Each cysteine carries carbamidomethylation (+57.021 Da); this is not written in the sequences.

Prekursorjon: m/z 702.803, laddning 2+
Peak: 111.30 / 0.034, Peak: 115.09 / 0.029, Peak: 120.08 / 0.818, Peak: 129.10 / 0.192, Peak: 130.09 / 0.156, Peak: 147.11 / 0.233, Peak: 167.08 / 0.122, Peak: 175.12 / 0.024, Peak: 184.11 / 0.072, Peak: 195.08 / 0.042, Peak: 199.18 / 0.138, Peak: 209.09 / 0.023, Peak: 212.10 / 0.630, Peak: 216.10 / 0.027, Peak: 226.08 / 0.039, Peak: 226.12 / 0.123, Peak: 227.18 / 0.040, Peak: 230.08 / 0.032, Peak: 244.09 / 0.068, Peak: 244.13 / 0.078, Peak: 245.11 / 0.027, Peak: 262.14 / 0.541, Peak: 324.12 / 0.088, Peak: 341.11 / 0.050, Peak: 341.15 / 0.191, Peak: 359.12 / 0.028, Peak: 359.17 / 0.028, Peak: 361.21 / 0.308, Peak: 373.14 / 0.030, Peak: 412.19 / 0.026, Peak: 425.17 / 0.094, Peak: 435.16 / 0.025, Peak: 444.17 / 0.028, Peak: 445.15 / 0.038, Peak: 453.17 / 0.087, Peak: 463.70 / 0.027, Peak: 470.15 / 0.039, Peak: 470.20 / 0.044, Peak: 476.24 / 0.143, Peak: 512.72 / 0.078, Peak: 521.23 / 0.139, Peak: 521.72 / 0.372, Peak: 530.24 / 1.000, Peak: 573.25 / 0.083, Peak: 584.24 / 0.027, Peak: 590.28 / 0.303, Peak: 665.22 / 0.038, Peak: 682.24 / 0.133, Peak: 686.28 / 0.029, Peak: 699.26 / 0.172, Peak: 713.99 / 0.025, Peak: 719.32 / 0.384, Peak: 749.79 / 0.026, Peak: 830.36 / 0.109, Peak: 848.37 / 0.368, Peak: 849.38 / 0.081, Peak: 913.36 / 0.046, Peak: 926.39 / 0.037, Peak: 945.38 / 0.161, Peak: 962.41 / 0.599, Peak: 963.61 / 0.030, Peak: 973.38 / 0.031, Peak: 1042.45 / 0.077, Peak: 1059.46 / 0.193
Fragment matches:
  147.11 y1 +K
  262.14 y2 +D
  361.21 y3 +V
  476.24 y4 +D
  590.28 y5 +N
  719.32 y6 +E
  848.37 y7 +E
  962.41 y8 +N
  1059.46 y9 +P
  530.24 y9(2+)
  686.28 b6
  129.10 y1-18
  130.09 y1-17
  244.13 y2-18
  245.11 y2-17
  573.25 y5-17
  830.36 y7-18
  945.38 y8-17
  1042.45 y9-17
  521.23 y9-18(2+)
  521.72 y9-17(2+)
  184.11 internal PN-28
  212.10 internal PN
  216.10 internal NE-28
  226.08 internal NE-18
  230.08 internal ND
  244.09 internal NE
  341.11 internal END-18
  341.15 internal PNE
  359.12 internal END
  359.17 internal FPN
  373.14 internal NEE
  444.17 internal NDVD
  699.26 internal PNEEND
  120.08 imm F
Shortlist:
- [Gln->pyro-Glu]-QSFPNEENDVDK [very high]
PTMs: cyclisation to pyroglutamate on the N-terminus
Elemental formula: C59H85N15O25
Calculated mass: 1403.5841 Da
Explained intensity: 83%
Bonds covered: 9 of 11
Taxon: Homo sapiens
Neutral mass: 1403.591 Da
Stretches of unproven order: Q1-F3

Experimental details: organism=Homo sapiens. Fragmentation was carried out by HCD.